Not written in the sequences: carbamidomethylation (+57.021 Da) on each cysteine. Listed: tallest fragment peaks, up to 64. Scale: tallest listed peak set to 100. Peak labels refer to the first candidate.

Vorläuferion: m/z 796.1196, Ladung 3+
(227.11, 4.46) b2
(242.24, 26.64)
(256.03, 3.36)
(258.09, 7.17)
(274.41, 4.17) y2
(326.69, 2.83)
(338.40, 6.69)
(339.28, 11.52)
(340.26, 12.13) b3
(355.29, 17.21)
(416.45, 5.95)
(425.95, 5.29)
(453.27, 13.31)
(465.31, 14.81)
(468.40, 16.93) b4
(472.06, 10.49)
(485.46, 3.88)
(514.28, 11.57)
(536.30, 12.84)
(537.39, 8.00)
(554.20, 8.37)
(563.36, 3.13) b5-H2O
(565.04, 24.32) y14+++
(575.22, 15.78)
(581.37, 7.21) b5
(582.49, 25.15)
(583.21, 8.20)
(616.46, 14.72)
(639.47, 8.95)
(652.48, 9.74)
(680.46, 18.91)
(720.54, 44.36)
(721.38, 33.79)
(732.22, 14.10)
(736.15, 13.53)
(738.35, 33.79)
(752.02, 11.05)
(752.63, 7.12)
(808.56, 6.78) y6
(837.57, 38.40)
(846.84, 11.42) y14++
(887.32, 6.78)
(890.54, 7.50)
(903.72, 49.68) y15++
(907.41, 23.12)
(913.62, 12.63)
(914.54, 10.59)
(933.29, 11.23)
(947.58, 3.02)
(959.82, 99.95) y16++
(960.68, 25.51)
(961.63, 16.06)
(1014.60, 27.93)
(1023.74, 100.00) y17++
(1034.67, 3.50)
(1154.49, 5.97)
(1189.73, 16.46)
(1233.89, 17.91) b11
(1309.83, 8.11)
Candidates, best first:
1. IILQILPLN(+0.98)LTCGKEYLEVR (uncertain)

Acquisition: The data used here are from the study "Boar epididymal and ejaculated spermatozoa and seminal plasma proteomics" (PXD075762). The biological source of the sample is Sus scrofa domesticus. Sample conditions: strain: Pietrain; material: ejaculated spermatozoa; health: mature fertile; fraction: gel band 18; extract: SDS extraction, SDS-PAGE in-gel tryptic digest. The digesting enzyme was trypsin. Tandem mass spectra were obtained on LTQ Orbitrap Velos by means of CID fragmentation. Fragment masses are of low resolution, good to about 0.5 m/z.